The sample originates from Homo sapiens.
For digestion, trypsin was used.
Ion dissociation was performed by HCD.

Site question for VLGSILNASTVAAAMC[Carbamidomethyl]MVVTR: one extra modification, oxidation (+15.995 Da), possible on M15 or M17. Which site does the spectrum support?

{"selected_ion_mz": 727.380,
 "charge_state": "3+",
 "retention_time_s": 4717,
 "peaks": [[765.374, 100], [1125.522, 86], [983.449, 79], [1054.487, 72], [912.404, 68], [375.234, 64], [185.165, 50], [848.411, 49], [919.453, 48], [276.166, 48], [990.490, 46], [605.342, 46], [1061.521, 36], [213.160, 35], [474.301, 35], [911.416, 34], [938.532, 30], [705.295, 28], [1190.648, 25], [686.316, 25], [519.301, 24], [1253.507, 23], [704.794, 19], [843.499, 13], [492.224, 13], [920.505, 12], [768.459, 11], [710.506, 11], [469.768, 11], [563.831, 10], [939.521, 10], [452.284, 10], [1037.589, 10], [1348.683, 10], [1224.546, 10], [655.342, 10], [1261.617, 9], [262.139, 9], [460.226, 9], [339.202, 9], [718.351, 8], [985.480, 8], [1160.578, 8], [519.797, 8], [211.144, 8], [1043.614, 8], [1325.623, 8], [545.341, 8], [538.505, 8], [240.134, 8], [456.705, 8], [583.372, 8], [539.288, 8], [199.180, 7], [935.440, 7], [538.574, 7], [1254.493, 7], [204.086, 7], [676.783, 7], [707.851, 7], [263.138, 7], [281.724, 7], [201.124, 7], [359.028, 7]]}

Supporting ion data: y(5) at 605.342 and y(6) at 765.374. Fit: M15, not M17. Modification site M15, peptide VLGSILNASTVAAAM[Oxidation]C[Carbamidomethyl]MVVTR.

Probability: 99%
Identified fragments:
y(2) 276.166
y(3) 375.234
y(4) 474.301
y(5) 605.342
y(6) 765.374
y(7) 912.404
y(7)(2+) 456.705
y(8) 983.449
y(8)(2+) 492.224
y(9) 1054.487
y(10) 1125.522
y(12) 1325.623
b(2) 213.160
b(6) 583.372
b(8) 768.459
y(7)-CH4SO 848.411
y(8)-CH4SO(2+) 460.226
y(10)-CH4SO 1061.521
b(4)-H2O 339.202
b(5)-H2O 452.284
b(10)-H2O 938.532
b(10)-NH3 939.521
b(11)-H2O 1037.589
a(2) 185.165
internal SI 201.124